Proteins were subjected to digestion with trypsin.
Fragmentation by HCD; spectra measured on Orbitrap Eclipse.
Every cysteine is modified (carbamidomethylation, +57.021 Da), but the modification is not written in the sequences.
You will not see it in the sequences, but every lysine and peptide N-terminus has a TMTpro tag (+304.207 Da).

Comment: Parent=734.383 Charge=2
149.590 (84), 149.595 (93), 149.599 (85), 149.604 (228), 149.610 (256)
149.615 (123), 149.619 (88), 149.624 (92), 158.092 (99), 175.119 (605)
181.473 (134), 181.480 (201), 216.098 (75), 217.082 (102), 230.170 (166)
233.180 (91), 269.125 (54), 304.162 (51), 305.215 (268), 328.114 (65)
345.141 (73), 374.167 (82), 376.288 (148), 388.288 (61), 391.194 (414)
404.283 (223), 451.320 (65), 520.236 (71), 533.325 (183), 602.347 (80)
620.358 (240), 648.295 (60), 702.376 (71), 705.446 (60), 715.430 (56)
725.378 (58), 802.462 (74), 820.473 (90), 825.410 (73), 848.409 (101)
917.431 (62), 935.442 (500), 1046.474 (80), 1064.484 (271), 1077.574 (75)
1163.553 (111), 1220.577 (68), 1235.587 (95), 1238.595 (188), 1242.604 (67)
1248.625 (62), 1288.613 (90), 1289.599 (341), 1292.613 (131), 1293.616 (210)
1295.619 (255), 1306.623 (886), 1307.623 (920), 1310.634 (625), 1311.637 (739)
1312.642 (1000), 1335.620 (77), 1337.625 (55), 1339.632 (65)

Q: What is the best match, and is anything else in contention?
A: VESLSQESER (confidence 99%)

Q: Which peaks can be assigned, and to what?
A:
175.119	y1
304.162	y2
391.194	y3
520.236	y4
648.295	y5
848.409	y7
935.442	y8
1064.484	y9
404.283	b1
533.325	b2
620.358	b3
820.473	b5
1077.574	b7
158.092	y1-NH3
374.167	y3-NH3
917.431	y8-H2O
1046.474	y9-H2O
602.347	b3-H2O
715.430	b4-H2O
802.462	b5-H2O
376.288	a1
725.378	precursor-H2O^2
345.141	int SQE
305.215	whole tag